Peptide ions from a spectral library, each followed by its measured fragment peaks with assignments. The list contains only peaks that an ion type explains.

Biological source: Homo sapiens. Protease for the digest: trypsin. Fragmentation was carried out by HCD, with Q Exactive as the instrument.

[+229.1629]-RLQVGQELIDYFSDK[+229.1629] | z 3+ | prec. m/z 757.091
120.081 [16%] [immonium F]
136.076 [19%] [immonium Y]
230.170 [42%] [tag ion]
376.276 [73%] [y1]
386.271 [6%] [b1]
456.285 [24%] [b6²⁺]
491.304 [17%] [y2]
512.293 [6%] [b7-NH3²⁺]
520.806 [100%] [b7²⁺]
577.349 [37%] [b8²⁺]
578.335 [56%] [y3]
610.387 [10%] [b3-NH3]
633.891 [8%] [b9²⁺]
682.891 [5%] [b10-NH3²⁺]
691.404 [68%] [b10²⁺]
709.457 [8%] [b4-NH3]
725.403 [37%] [y4]
766.478 [7%] [b5-NH3]
888.466 [21%] [y5]
911.562 [7%] [b6]
1003.493 [29%] [y6]
1012.611 [17%] [a7]
1023.580 [9%] [b7-NH3]
1040.606 [32%] [b7]
1116.579 [8%] [y7]
1125.693 [8%] [a8]
1153.689 [12%] [b8]
1381.800 [17%] [b10]
Probability correct: 0.99

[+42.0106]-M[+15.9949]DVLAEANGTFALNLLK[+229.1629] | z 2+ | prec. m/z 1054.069
120.081 [50%] [immonium F]
190.053 [61%] [b1]
230.170 [49%] [tag ion]
305.080 [81%] [b2]
376.154 [51%] [a3]
376.276 [74%] [y1]
404.149 [100%] [b3]
489.360 [30%] [y2]
517.233 [33%] [b4]
588.269 [17%] [b5]
602.445 [18%] [y3]
716.488 [25%] [y4]
829.571 [15%] [y5]
900.607 [13%] [y6]
1047.679 [13%] [y7]
Probability correct: 0.99